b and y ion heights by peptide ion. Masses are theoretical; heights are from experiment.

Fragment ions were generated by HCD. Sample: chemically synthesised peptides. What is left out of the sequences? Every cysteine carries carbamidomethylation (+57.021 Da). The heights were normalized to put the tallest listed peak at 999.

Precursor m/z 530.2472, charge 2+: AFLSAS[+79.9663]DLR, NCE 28
175.119	140	y1+
219.113	919	b2+
288.203	300	y2+
332.197	190	b3+
364.652	40	y6++
403.230	50	y3+
419.229	60	b4+
421.194	400	y7++
494.729	60	y8++
570.228	120	y4+
641.265	120	y5+
728.297	999	y6+
841.382	709	y7+

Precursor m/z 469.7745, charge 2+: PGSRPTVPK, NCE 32
147.113	310	y1+
155.081	40	b2+
244.166	999	y2+
298.661	40	b6++
348.195	90	b7++
396.722	40	b8++
398.215	100	b4+
596.315	120	b6+
695.383	959	b7+
841.489	100	y8+

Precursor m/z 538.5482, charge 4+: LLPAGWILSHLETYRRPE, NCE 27
148.060	70	y1+
227.175	120	b2+
245.113	10	y2+
400.876	10	y9+++
429.886	10	y10+++
532.280	40	y8++
567.302	10	y13+++
586.309	60	y14+++
600.810	40	y9++
609.988	50	y15+++
638.366	20	b6+
642.339	999	y16+++
644.326	70	y10++
700.868	100	y11++
757.410	90	y12++
850.449	20	y13++
878.960	80	y14++
914.479	30	y15++

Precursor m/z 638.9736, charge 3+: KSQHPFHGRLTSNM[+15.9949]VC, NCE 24
179.048	869	y1+
278.117	217	y2+
481.252	87	b4+
645.347	43	b11++
717.834	43	y12++
745.884	130	b13++
819.402	695	b14++
868.936	999	b15++
893.909	130	y15++

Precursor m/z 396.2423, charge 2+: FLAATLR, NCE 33
175.119	160	y1+
261.160	90	b2+
288.203	30	y2+
389.251	60	y3+
460.288	190	y4+
531.325	999	y5+
644.409	170	y6+

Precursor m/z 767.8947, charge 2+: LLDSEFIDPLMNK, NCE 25
147.113	83	y1+
227.175	513	b2+
261.156	291	y2+
342.202	347	b3+
392.196	180	y3+
429.234	97	b4+
489.260	14	y8++
558.277	236	b5+
602.333	999	y5+
705.345	319	b6+
711.353	83	y12++
717.360	777	y6+
818.429	166	b7+
830.444	597	y7+
933.456	194	b8+
977.512	971	y8+
1030.509	14	b9+
1106.555	250	y9+
1143.593	69	b10+
1193.587	347	y10+
1274.634	83	b11+
1308.614	846	y11+
1421.698	28	y12+

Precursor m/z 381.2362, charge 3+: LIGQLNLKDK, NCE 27
147.113	370	y1+
227.175	430	b2+
262.140	400	y2+
284.197	50	b3+
309.184	30	y5++
365.727	40	y6++
390.235	50	y3+
412.255	599	b4+
429.756	80	y7++
458.267	90	y8++
503.319	70	y4+
514.809	70	y9++
525.340	240	b5+
617.362	999	y5+
730.446	809	y6+
858.504	150	y7+
915.526	220	y8+

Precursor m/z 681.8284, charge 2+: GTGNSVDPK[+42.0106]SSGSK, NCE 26
147.113	30	y1+
159.076	80	b2+
234.145	20	y2+
291.166	60	y3+
330.141	120	b4+
366.698	20	y7++
378.198	110	y4+
417.173	110	b5+
465.230	190	y5+
516.241	70	b6+
517.262	20	y10++
574.283	50	y11++
602.794	120	y12++
631.268	170	b7+
635.336	30	y6+
653.318	40	y13++
732.389	979	y7+
847.416	999	y8+
898.427	50	b9+
946.484	400	y9+
985.458	10	b10+
1033.516	320	y10+
1129.512	10	b12+
1147.559	40	y11+
1204.580	70	y12+
1216.544	10	b13+

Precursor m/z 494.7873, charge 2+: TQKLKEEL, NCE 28
132.102	170	y1+
230.114	765	b2+
261.145	42	y2+
358.208	64	b3+
364.719	42	b6++
380.234	85	y6++
390.187	42	y3+
429.240	446	b7++
444.263	128	y7++
471.293	149	b4+
518.282	213	y4+
599.388	42	b5+
631.366	361	y5+
728.430	85	b6+
759.461	999	y6+
857.473	64	b7+
887.520	21	y7+

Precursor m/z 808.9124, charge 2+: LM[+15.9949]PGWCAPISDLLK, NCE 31
147.113	50	y1+
260.197	50	y2+
261.127	160	b2+
373.281	40	y3+
415.201	20	b4+
488.308	20	y4+
575.340	50	y5+
601.280	20	b5+
601.816	30	y10++
678.853	999	y12++
752.370	20	y13++
785.477	310	y7+
856.514	180	y8+
1016.544	220	y9+
1202.624	60	y10+
1259.645	90	y11+
1356.698	440	y12+